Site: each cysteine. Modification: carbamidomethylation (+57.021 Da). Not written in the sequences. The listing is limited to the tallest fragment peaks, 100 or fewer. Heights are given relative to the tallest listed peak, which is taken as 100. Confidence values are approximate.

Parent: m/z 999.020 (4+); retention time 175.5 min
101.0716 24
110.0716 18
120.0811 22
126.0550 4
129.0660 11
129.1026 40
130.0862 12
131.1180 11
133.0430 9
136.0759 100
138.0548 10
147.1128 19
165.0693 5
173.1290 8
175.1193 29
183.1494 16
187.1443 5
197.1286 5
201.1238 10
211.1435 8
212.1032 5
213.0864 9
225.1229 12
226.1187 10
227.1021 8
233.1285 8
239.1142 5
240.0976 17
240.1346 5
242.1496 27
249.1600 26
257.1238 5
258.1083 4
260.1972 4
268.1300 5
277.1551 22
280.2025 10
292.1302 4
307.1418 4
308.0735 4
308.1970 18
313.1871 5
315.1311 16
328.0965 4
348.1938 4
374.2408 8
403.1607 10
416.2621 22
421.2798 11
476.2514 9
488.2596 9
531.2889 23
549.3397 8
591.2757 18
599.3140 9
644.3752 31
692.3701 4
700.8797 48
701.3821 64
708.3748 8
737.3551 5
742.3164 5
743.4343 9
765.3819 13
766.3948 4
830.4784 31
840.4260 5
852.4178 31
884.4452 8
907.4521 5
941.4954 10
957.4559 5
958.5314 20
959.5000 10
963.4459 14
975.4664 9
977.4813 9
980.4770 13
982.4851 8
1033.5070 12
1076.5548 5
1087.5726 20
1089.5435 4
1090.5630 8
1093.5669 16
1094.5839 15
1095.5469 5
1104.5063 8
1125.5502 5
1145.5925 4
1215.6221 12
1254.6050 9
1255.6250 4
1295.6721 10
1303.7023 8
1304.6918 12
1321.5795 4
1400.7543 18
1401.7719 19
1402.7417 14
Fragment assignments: {"immonium Q": 101.0716, "immonium H": 110.0716, "immonium F": 120.0811, "y1": 175.1193, "b2-NH3": 225.1229, "b2": 242.1496, "b3": 313.1871, "y3": 416.2621, "y4": 531.2889, "y10-H2O++": 599.3140, "y5": 644.3752, "y6": 743.4343, "y7": 830.4784, "b8": 907.4521, "y8-NH3": 941.4954, "y8": 958.5314, "b18++": 1033.5070, "y9": 1087.5726, "b10": 1125.5502, "b20-NH3++": 1145.5925, "y10": 1215.6221, "b12": 1295.6721}
Candidates:
  LQAEEKAHAFAVQQKEQELQQTLQQEQSVLDQLR with an M+1 precursor (85%)
  something else (15%)
Theoretical neutral mass: 3991.0399 Da | Intensity explained: 27% | Source protein: Plectin (PLEC, Q15149) | Residues: 2184-2217 | Species: Homo sapiens | Observed mass: 3992.051 Da (M+1 peak) | Order not fixed by the main ion series: L1-Q2, E4-H8, A9-F10, A11-V12, Q13-E18, L19-Q24, Q32-L33

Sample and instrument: Derived from Homo sapiens. Interleukin 1-beta stimulated fibroblasts fractionated into nuclear proteins; bottom-up digestion, data-dependent LC-MS/MS on a Q Exactive Orbitrap, MaxQuant label-free quantification. Sample details: material: fibroblast cells; treatment: interleukin 1-beta; extract: nuclear protein fraction; method: data-dependent LC-MS/MS, Q Exactive, label-free. The protease here was trypsin. MS2 fragmentation method: HCD.